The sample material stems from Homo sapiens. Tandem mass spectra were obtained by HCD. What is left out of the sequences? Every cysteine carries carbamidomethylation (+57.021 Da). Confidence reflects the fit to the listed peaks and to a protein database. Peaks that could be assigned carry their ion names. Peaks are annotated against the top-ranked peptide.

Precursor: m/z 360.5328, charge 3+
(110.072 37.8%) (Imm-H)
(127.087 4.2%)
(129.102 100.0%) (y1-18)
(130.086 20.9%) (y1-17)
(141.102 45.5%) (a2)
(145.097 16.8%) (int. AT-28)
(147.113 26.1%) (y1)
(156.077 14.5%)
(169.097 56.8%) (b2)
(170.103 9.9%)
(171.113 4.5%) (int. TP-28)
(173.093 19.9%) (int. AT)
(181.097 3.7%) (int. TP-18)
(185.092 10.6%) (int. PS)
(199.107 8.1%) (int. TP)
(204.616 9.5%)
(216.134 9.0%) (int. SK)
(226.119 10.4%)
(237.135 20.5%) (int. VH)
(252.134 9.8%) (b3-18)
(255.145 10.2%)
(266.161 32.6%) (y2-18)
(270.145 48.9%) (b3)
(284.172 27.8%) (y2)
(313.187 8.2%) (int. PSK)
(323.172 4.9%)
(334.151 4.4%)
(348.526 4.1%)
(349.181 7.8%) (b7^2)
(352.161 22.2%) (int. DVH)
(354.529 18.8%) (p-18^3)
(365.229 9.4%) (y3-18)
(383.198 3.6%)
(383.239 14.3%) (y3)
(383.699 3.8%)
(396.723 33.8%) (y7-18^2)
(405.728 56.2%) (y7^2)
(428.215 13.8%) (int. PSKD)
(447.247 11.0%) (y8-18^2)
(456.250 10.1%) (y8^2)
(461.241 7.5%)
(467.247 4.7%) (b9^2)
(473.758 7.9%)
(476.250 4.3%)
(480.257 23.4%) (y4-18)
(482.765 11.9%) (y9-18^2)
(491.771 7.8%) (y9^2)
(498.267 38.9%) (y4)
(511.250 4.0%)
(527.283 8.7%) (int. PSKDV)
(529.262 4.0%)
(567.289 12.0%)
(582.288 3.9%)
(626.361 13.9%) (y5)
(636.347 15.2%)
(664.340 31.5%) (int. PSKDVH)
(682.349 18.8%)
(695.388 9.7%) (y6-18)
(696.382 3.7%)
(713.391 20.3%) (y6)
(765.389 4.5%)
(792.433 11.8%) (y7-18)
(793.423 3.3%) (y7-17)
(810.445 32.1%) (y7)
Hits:
* PATPSKDVHK (prob. 0.99)
Modifications: none
Elemental formula: C47H78N14O15
Monoisotopic mass: 1078.5771 Da
Intensity explained: 85%
Bonds covered: 9 of 9
Protein: Leucine-rich repeat-containing protein 27 (LRRC27, Q9C0I9)
Location: 28-37
Protein's organism: Homo sapiens
Measured neutral mass: 1078.577 Da
Order not shown by the fragments: none